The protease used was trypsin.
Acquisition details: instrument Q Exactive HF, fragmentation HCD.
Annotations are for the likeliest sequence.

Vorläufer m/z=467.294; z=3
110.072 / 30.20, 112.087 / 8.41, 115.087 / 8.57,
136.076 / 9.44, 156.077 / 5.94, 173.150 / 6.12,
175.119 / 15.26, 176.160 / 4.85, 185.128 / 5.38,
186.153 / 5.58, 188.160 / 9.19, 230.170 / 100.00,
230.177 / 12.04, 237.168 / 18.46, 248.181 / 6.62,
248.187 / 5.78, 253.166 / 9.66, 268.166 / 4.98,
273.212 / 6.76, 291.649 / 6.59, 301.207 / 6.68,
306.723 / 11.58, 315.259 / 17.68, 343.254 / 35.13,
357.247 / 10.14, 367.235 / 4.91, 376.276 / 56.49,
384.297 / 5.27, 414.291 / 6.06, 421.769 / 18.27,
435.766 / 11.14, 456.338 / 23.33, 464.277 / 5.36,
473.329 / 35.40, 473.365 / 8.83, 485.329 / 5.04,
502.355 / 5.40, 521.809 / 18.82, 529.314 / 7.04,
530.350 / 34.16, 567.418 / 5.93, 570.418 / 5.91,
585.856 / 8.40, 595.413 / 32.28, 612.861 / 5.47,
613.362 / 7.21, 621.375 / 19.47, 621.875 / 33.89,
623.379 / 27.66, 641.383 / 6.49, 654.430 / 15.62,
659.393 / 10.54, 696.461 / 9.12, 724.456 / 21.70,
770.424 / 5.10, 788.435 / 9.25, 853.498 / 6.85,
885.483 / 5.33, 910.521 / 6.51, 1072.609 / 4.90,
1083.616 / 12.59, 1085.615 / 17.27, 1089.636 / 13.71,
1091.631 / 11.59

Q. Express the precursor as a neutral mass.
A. Neutral mass: 1398.860 Da; formula: (m/z − 1.00728) × 3.

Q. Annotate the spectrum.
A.
mz,ion
112.087,immonium R-NH3
230.170,intact tag
237.168,y2^2+
306.723,b3^2+
315.259,a1
343.254,b1
376.276,y1
435.766,b5^2+
456.338,b2
464.277,b6^2+
473.329,y2
529.314,y7^2+
530.350,y3
595.413,b3-NH3
641.383,y4-H2O
659.393,y4
724.456,b4-NH3
770.424,y5-H2O
788.435,y5
853.498,b5-NH3
910.521,b6-NH3

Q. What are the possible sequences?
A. (+229.16)-ILREEGPK(+229.16), 99%

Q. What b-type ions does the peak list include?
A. b1, b2, b3, b5 and b6.

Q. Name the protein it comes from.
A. Electrogenic aspartate/glutamate antiporter SLC25A13, mitochondrial (SLC25A13, Q9UJS0), residues 569 to 576.

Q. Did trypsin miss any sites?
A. The chain stayed uncut after R3, which makes 1.